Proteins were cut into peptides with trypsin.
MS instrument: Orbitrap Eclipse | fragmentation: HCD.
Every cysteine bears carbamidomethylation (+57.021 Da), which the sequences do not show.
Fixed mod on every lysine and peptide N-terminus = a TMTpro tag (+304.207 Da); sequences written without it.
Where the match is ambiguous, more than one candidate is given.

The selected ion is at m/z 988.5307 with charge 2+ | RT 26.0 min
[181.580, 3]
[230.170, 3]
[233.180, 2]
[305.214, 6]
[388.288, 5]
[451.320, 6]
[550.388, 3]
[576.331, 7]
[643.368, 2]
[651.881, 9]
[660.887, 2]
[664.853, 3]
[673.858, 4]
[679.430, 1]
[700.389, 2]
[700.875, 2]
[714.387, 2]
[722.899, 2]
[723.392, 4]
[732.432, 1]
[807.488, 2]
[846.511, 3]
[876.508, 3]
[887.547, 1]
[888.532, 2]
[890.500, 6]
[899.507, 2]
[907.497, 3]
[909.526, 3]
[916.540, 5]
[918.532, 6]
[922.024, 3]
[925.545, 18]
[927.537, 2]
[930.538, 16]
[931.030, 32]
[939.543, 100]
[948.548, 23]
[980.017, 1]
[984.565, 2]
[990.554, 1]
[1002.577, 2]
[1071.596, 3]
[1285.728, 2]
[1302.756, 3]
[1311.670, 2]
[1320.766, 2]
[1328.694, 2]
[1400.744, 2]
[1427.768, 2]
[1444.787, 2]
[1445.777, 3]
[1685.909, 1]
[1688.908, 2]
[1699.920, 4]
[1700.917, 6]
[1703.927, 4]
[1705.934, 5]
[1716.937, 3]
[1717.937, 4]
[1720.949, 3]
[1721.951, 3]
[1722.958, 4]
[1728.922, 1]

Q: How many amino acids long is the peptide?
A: Its length is 11 residues.

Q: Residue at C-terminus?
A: Lysine, i.e. K.

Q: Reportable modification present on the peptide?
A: Yes. The peptide carries the following: phosphorylation on S7.

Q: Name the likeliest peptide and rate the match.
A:
- GVDRRNS(ph)QEVK (prob. 99%)

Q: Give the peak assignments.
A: 939.543: precursor-H3PO4++ | 651.881: y8-H3PO4++ | 576.331: b3 | 451.320: y1 | 305.214: whole tag | 1302.756: y8-H3PO4 | 550.388: y2 | 1071.596: b7-H3PO4 | 876.508: y5-H3PO4 | 664.853: b9-H3PO4++ | 700.875: y8++ | 1427.768: b10-H3PO4 | 888.532: b5 | 1400.744: y8 | 807.488: y4 | 1328.694: b9-H3PO4 | 714.387: b10-H3PO4++ | 984.565: b6-H2O | 1002.577: b6 | 679.430: y3 | 980.017: precursor-NH3++ | 732.432: b4 | 990.554: y6-H3PO4

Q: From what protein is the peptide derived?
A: Apolipoprotein B receptor (Apobr, Q8VBT6), residues 514 to 524.

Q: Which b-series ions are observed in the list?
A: b3, b4, b5 and b6.